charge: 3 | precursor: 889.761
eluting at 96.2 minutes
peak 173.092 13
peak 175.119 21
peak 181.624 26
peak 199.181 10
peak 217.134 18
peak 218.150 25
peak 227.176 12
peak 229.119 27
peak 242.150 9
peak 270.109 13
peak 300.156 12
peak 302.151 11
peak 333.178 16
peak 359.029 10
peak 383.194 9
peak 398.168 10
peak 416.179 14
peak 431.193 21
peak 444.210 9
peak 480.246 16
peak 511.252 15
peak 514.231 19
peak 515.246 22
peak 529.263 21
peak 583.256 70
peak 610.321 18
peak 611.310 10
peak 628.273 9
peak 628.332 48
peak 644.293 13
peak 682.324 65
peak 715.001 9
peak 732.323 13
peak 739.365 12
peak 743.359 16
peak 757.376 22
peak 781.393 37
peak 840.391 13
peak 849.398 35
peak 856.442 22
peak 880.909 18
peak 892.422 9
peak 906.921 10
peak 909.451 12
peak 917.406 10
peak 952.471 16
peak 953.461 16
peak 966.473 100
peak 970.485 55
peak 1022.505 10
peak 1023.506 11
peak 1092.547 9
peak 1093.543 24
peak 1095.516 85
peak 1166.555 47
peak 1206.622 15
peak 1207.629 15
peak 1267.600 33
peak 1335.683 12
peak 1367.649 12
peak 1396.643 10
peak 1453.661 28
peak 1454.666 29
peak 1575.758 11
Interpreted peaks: y_2 = 218.150 | y_3 = 333.178 | y_4 = 480.246 | y_5 = 583.256 | y_6 = 682.324 | y_7 = 781.393 | y_8 = 909.451 | y_9 = 966.473 | y_10 = 1095.516 | y_11 = 1166.555 | y_12 = 1267.600 | y_13 = 1396.643 | y_14 = 1453.661 | y_16(2+) = 849.398 | b_2 = 229.119 | b_3 = 300.156 | b_5 = 529.263 | b_6 = 628.332 | b_7 = 757.376 | b_8 = 856.442 | b_9 = 970.485 | y_8-NH3 = 892.422 | y_16-H2O(2+) = 840.391 | b_4-H2O = 383.194 | b_5-H2O = 511.252 | b_6-H2O = 610.321 | b_6-NH3 = 611.310 | b_7-H2O = 739.365 | b_9-H2O = 952.471 | b_9-NH3 = 953.461 | internal-AT = 173.092 | internal-PFG = 302.151 | internal-DATQ = 416.179 | internal-PFGE = 431.193 | y_14 M+1 = 1454.666
Peptide call: IDATQVEVNPFGETAEGQVVCFDAK (confidence 99%)
PTMs: none; Intensity explained: 71%; Cleavages seen: 20 of 24; Observed mass: 2666.261 Da

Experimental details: The sample under study is from Cricetulus griseus. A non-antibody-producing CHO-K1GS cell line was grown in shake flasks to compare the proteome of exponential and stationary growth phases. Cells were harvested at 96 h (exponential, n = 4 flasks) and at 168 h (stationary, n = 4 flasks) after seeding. Experimental condition: strain: CHO-K1GS (non-antibody producing); material: cell pellet; medium: CD FortiCHO with 4 mM L-glutamine; treatment: cycloheximide before harvest; dose: 100 µg/ml for 5 min; time: 96 h (exponential phase). Proteolysis was carried out with trypsin. Instrument: Orbitrap Eclipse, HCD.